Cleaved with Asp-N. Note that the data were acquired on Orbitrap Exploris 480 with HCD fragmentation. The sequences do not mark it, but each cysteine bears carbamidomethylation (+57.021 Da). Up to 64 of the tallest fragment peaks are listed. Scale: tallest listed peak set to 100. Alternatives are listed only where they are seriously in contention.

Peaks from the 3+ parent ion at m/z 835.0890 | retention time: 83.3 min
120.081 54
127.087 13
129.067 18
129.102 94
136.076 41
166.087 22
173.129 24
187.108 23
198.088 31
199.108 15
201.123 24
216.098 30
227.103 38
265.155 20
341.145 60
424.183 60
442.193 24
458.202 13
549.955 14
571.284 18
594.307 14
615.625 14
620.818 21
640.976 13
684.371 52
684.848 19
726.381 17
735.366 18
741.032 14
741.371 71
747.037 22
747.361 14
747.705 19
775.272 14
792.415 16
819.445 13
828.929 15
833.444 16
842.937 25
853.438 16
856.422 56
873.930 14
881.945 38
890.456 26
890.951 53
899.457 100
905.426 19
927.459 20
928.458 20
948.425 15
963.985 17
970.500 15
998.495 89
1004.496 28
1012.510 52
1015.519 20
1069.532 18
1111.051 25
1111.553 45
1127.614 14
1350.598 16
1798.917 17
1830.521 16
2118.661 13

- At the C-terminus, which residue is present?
  Phenylalanine, symbol F.

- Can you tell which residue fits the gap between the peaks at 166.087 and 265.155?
  Gap of 99.068 observed, consistent with residue mass 99.068 for valine (V).

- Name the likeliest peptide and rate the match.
  DGERLIGDAAKNQLTTNPENTVF (prob. 0.99)

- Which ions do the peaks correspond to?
  120.081	immonium F
166.087	y1
173.129	int. TV-CO
198.088	int. TN-H2O
199.108	int. PE-CO
201.123	int. TV
216.098	int. TN
227.103	int. PE
265.155	y2
341.145	int. NPE
442.193	int. TNPE
458.202	b4
571.284	b5
620.818	b12++
684.371	b6
684.848	b13++
833.444	b16-H2O++
856.422	b8
881.945	y16++
890.456	b17-H2O++
890.951	b17-NH3++
899.457	b17++
927.459	b9
928.458	b9 13C
970.500	a10
998.495	b10
1012.510	b19++
1069.532	b20++
1111.051	b21-H2O++
1111.553	b21-NH3++